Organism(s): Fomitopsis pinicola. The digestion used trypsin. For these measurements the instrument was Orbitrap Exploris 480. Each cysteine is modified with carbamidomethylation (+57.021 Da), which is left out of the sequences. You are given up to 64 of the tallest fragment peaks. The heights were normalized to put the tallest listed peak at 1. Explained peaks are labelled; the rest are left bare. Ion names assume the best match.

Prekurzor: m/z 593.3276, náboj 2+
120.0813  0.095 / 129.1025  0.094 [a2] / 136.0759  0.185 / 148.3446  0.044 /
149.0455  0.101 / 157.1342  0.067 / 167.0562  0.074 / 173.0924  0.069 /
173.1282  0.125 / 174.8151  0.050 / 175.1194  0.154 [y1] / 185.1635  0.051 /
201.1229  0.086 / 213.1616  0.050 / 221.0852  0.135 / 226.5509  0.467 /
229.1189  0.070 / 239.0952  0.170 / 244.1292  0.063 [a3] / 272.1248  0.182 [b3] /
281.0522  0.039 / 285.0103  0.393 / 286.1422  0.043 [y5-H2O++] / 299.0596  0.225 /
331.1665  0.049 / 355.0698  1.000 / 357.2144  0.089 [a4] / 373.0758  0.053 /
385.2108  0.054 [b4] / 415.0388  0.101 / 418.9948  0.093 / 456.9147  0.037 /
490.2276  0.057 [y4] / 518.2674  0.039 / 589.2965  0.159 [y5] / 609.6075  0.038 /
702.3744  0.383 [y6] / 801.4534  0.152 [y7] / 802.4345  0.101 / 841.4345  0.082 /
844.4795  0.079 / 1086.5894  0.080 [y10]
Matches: {"VGDLVIVEADR": "99%"}
Modifications: none | Formula: C51H88N14O18 | Calculated monoisotopic mass: 1184.6401 Da | Precursor error: +0.5 ppm | Intensity explained: 27% | Cleavages seen: 7 of 10 | Observed mass: 1184.641 Da | Stretches of unproven order: G2-D3, E8-D10